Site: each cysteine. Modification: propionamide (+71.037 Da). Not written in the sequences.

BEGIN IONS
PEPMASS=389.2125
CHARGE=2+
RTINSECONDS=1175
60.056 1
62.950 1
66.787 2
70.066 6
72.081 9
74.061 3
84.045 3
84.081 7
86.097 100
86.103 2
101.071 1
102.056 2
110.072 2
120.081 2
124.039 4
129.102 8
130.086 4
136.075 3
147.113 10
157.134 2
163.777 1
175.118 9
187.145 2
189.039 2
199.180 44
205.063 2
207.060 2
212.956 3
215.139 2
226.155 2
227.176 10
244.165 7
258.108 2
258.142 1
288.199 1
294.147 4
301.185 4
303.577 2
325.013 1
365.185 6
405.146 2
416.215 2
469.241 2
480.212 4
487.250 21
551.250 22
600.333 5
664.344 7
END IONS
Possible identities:
* LLADAM[Oxidation]K 99%
Modifications: oxidation on M6
Formula: C33H60N8O11S
Calculated monoisotopic mass: 776.4102 Da
Mass error: +0.3 ppm
Backbone bonds with an ion: 5 of 6
Protein: Angiotensin-converting enzyme (ACE, P12820)
Residues the ladder does not order: none
Fragment ions: 147.113 = y(1); 294.147 = y(2); 365.185 = y(3); 480.212 = y(4); 551.250 = y(5); 227.176 = b(2); 129.102 = y(1)-H2O; 130.086 = y(1)-NH3; 301.185 = y(3)-CH4SO; 416.215 = y(4)-CH4SO; 487.250 = y(5)-CH4SO; 600.333 = y(6)-CH4SO; 199.180 = a(2); 258.108 = internal ADA; 405.146 = internal ADAM[Oxidation]; 84.081 = imm K-NH3; 86.097 = imm L/I

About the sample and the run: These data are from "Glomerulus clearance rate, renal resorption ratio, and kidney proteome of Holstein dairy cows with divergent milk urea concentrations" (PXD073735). The material is from Bos taurus. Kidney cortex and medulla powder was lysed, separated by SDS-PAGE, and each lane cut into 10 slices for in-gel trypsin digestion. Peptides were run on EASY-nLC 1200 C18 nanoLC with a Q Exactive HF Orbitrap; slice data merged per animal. Sample details: strain: German Holstein; material: kidney cortex and medulla; medium: total mixed ration, 15% crude protein. Proteins were proteolysed with trypsin. Instrument used: Q Exactive HF.